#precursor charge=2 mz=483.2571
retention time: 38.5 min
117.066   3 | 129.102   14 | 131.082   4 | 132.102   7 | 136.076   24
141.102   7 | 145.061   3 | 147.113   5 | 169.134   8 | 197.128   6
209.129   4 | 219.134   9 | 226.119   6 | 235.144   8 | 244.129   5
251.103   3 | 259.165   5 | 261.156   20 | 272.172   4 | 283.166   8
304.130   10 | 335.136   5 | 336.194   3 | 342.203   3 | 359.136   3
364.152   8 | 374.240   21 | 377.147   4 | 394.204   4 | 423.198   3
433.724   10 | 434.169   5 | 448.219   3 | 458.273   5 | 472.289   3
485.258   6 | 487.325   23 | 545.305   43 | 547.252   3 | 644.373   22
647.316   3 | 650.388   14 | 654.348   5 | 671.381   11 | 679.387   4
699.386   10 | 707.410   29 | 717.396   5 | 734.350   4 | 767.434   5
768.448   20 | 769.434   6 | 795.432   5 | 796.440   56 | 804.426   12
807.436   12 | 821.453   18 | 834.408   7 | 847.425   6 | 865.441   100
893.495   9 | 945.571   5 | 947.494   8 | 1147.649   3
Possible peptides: {"GSNGYILNK": 0.99}
Monoisotopic mass: 964.4978 Da
Source protein: Histone-lysine N-methyltransferase EHMT1 (EHMT1, Q9H9B1)
Residues: 121-129
Measured neutral mass: 964.500 Da
Matched peaks: 117.066 a2, 129.102 y1-H2O, 136.076 Imm-Y, 145.061 b2, 147.113 y1, 244.129 y2-NH3, 261.156 y2, 335.136 int(NGY), 374.240 y3, 448.219 int(NGYI), 487.325 y4, 650.388 y5, 707.410 y6, 804.426 y7-NH3, 821.453 y7
Likely interfering peptide: GTYVSSVPR (2+), giving 272.172 y2, 458.273 y4, 545.305 y5, 644.373 y6, 807.436 y7

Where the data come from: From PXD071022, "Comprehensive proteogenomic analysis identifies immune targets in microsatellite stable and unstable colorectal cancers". The sample analysed here came from Homo sapiens. No protease was used to prepare these peptides. The data come from Orbitrap Ascend.